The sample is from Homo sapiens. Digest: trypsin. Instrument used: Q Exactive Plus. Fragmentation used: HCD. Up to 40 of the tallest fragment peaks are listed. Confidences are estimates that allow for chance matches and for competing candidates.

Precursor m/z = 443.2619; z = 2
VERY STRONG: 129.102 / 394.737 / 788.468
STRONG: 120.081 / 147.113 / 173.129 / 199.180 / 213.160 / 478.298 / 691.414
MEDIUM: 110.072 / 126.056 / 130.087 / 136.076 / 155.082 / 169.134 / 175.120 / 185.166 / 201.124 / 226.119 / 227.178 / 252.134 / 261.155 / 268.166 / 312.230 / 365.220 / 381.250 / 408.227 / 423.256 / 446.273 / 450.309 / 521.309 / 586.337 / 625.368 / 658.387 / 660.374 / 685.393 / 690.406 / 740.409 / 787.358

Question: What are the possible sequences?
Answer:
- PPGLIFNK	99%

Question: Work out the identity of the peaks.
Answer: 120.08 -> imm. F, 129.10 -> y1-H2O, 130.09 -> y1-NH3, 147.11 -> y1, 155.08 -> internal PG, 199.18 -> internal LI-CO, 227.18 -> internal LI, 252.13 -> b3, 261.16 -> y2, 268.17 -> internal PGL, 365.22 -> b4, 381.25 -> internal PGLI, 394.74 -> y7^2+, 408.23 -> y3, 450.31 -> a5, 478.30 -> b5, 521.31 -> y4, 625.37 -> b6, 691.41 -> y6, 788.47 -> y7